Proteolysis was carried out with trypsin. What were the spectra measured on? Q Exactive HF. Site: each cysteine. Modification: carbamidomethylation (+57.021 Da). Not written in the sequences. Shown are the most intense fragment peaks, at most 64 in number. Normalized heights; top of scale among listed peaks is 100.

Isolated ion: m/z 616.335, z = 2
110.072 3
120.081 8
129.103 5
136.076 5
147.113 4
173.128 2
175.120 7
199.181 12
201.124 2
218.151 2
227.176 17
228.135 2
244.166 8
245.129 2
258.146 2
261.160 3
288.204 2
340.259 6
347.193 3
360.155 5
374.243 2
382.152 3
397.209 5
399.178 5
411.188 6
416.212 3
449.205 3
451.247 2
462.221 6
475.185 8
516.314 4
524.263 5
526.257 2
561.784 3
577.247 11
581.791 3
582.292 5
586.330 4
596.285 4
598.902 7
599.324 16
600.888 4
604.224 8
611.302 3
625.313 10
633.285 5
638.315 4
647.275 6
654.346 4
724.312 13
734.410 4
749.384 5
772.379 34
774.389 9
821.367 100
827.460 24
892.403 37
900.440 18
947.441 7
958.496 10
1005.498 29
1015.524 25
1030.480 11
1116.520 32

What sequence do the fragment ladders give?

For the precursor at m/z 616.335 in charge state 2+, the neutral mass is 1230.655 Da.

For the y series, read from the C-terminus and start from water plus a proton (19.018):
y1 147.113: +128.095 = K
y2 218.151: +71.038 = A
y3 347.193: +129.042 = E
y4 462.221: +115.028 = D
y5 577.247: +115.026 = D
y6 724.312: +147.065 = F
y7 821.367: +97.055 = P
y8 892.403: +71.036 = A
y9 1005.498: +113.095 = L/I
What remains between the final y ion and the whole peptide (MH+)? 226.16 = maybe L/I + L/I

b series, reading in from the N-terminus, initial value a proton (1.007):
b2 227.176: +226.169 = maybe L/I + L/I
b3 340.259: +113.083 = L/I

The steps fix <gap 226.169>LAPFDDEAK, where a mass stands for residues that they leave open. Leu and Ile weigh the same, so both are written L.

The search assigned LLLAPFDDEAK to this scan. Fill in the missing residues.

LL weighs 226.168, for the gap of 226.169.
Peptide mass: 1230.650 Da (calculated).

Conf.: 0.99
Peak labels: y7 (821.367) | y8 (892.403) | y9 (1005.498) | b2 (227.176) | y6 (724.312) | a2 (199.181) | y5 (577.247) | F immonium (120.081) | internal PFDD (475.185) | internal PFDDE (604.224) | y4 (462.221) | y7²⁺ (411.188) | b3 (340.259) | y1-H2O (129.103) | internal PFD (360.155) | y1 (147.113) | y3 (347.193) | y2-NH3 (201.124) | y2 (218.151) | internal PF (245.129)